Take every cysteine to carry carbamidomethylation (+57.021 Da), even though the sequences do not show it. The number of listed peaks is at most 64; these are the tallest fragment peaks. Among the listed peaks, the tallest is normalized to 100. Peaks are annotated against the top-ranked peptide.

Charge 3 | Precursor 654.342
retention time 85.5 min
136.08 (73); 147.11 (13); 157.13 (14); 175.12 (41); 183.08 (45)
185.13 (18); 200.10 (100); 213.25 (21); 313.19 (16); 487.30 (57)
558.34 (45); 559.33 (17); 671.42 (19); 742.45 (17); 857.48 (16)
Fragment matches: 175.12 (y1 +R); 487.30 (y4 +AQL); 558.34 (y5 +A); 671.42 (y6 +L); 742.45 (y7 +A); 857.48 (y8 +D); 200.10 (b2 +AQ); 313.19 (b3 +L); 183.08 (b2-NH3); 157.13 (internal LA-CO); 185.13 (internal LA); 136.08 (immonium Y)
Proposed peptides: {"AQLAEAQQTYDALAAQLR": 0.90}
Formula: C84H137N25O29
Matched intensity: 90%
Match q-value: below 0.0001
Measured neutral mass: 1960.004 Da

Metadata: Species of origin: Microbacterium sp. Recorded for this sample: strain: HG3. Peptides were generated by digestion with trypsin. Which instrument? Q Exactive HF.